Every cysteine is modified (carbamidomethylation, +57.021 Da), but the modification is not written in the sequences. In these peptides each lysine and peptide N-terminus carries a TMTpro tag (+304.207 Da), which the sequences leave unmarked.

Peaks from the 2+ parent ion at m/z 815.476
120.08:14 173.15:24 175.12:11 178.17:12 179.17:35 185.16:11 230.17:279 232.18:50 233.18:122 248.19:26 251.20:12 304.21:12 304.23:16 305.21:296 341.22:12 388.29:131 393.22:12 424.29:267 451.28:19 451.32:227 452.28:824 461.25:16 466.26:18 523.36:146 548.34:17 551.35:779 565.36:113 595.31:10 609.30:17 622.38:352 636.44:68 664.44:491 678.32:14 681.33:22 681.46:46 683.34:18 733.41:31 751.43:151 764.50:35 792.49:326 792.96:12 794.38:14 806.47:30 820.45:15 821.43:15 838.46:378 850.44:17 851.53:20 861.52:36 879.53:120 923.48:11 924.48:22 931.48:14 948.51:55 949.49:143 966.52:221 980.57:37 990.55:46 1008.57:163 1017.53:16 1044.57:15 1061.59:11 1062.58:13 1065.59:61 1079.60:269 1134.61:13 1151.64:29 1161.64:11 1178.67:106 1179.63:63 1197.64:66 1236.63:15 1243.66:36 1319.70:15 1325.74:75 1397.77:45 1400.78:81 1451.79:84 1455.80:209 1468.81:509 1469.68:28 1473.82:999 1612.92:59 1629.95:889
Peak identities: 120.08: immonium F, 305.21: whole tag, 341.22: internal-VIQ, 424.29: a_1, 451.32: y_1, 452.28: b_1, 523.36: a_2, 548.34: y_2-NH3, 551.35: b_2, 565.36: y_2, 622.38: y_3, 636.44: a_3, 664.44: b_3, 733.41: y_4-H2O, 751.43: y_4, 764.50: a_4, 792.49: b_4, 806.47: parent-H2O²⁺, 820.45: y_5-H2O, 821.43: y_5-NH3, 838.46: y_5, 851.53: a_5, 861.52: b_5-H2O, 879.53: b_5, 948.51: y_6-H2O, 949.49: y_6-NH3, 966.52: y_6, 980.57: a_6, 990.55: b_6-H2O, 1008.57: b_6, 1061.59: y_7-H2O, 1062.58: y_7-NH3, 1065.59: b_7, 1079.60: y_7, 1151.64: a_8, 1178.67: y_8, 1179.63: b_8, 1629.95: parent
Peptide matches:
1) FVIQSEGNK (0.99)
Molecular formula: C61[13C]14H122N14[15N]4O21; Cleavages seen: 8 of 8; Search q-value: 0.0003; From protein: Myosin-binding protein C, cardiac-type-like (LOC103067958, A0A9F2R9T7); Organism: Python bivittatus; Observed mass: 1628.937 Da; Order not fixed by the main ion series: none

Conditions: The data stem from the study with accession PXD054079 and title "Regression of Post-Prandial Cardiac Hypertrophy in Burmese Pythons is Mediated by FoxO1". The biological material was derived from Python bivittatus. The protein sample was treated with trypsin for digestion. Spectra from Q Exactive HF-X. Fragments with a clear isotope pattern were recalculated as singly charged ions.